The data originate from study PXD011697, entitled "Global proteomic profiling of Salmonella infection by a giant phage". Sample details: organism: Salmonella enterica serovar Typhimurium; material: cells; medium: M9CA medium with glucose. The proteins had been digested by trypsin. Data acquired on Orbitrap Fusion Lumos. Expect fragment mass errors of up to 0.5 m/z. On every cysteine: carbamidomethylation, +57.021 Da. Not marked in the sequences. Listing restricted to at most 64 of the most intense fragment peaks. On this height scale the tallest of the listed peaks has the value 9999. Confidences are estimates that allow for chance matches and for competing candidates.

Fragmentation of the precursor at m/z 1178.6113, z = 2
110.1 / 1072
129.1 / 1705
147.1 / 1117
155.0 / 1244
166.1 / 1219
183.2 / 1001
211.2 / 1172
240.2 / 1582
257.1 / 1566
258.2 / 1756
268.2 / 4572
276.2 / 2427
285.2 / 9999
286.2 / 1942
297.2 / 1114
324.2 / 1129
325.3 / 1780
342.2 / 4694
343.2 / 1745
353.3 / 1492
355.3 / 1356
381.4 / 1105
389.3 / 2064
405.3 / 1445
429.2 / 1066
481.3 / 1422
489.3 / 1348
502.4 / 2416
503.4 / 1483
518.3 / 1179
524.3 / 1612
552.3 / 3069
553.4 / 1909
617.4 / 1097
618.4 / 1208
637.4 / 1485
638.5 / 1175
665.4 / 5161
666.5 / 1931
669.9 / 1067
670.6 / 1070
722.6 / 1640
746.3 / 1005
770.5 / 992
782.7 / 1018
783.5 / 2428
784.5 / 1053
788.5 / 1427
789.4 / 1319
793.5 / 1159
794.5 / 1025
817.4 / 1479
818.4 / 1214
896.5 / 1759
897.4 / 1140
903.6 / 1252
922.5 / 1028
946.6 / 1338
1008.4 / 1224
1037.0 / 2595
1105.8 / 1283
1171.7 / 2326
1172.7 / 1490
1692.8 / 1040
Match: FHGPIIGAGAYTPEKAEDLIEK [almost certain]
Modifications: none; Molecular formula: C108H166N26O33; Calculated mass: 2355.2111 Da; Share of listed intensity explained: 49%; Bonds covered: 13 of 21; Residues the ladder does not order: F1-H2, P4-I5, G7-A8, G9-T12, P13-K15
Ions assigned:
* 110.1 = imm H
* 129.1 = y1-H2O
* 147.1 = y1
* 257.1 = a2
* 258.2 = y2-H2O
* 276.2 = y2
* 285.2 = b2
* 324.2 = b3-H2O
* 342.2 = b3
* 389.3 = y3
* 502.4 = y4
* 524.3 = a5
* 552.3 = b5
* 617.4 = y5
* 637.4 = a6
* 665.4 = b6
* 666.5 = b6 13C
* 746.3 = y6
* 770.5 = b15++
* 782.7 = y14++
* 793.5 = b8
* 817.4 = y7
* 903.6 = b10-H2O
* 1171.7 = y10
* 1172.7 = y10 13C